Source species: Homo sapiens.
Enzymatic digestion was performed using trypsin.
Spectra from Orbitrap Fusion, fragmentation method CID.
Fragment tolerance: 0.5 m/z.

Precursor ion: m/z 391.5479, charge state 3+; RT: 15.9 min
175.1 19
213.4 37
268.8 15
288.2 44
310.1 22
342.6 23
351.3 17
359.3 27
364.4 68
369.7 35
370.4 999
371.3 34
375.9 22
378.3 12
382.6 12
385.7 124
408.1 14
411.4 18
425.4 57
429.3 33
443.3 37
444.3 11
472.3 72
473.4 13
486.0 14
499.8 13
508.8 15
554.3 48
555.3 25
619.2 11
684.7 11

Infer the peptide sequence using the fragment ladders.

The neutral mass of the precursor (m/z 391.5479, 3+) is 1171.622 Da.

y ions: C-terminus first, starting mass water plus a proton (19.018):
y2 288.2: +269.2 = a mass that would fit L/I + R
y3 425.4: +137.2 = H
y4 554.3: +128.9 = E
Last y -> MH+ (whole peptide): 618.3 = an open gap

Here is the b series, read from the N-terminus and starting from a proton (1.007):
b1 359.3: +358.3 = E with the terminal +229.16
b2 472.3: +113.0 = L/I

Given the precursor mass, the b ion at 472.3 and the y ion at 554.3 break bonds that are 147.0 apart: maybe F, or M(+15.99)

That gives [TMT6plex]-EL<gap 147.0>EH<gap 269.2>; these steps do not settle the rest. Read L as L or I.

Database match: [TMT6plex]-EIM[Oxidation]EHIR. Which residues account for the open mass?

147.0 = M[Oxidation] (calculated 147.035)
269.2 = IR (calculated 269.185)
Its calculated mass is 1171.622 Da, and the precursor gives 1171.622.

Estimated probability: 99%
Identified fragments: 385.7: precursor-H2O³⁺, 472.3: b2, 425.4: y3, 554.3: y4, 288.2: y2, 443.3: b5²⁺, 213.4: y3²⁺, 359.3: b1, 473.4: b2 isotope